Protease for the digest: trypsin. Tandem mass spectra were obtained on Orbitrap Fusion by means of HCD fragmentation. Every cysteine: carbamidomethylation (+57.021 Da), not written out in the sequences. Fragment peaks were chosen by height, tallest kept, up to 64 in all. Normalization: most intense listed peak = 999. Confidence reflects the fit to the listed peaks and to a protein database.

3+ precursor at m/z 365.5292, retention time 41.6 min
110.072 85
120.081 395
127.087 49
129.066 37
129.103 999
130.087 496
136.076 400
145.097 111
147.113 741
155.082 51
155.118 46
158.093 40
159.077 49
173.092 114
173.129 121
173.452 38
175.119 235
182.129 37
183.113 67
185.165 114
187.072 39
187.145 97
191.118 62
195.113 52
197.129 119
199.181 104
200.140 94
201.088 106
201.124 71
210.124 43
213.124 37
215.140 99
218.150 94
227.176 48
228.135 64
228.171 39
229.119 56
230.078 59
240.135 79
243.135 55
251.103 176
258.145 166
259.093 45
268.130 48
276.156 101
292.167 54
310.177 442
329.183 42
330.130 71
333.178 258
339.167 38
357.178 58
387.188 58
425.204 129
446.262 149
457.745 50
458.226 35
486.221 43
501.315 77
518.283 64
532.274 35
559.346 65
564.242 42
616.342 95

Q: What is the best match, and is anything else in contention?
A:
* VKAEEIDYK - 95%

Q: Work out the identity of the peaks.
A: 147.113 [y1]; 310.177 [y2]; 425.204 [y3]; 228.171 [b2]; 129.103 [y1-H2O]; 130.087 [y1-NH3]; 292.167 [y2-H2O]; 329.183 [KAE internal]; 330.130 [AEE internal]; 458.226 [KAEE internal]; 136.076 [Imm-Y]

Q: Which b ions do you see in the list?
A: b2.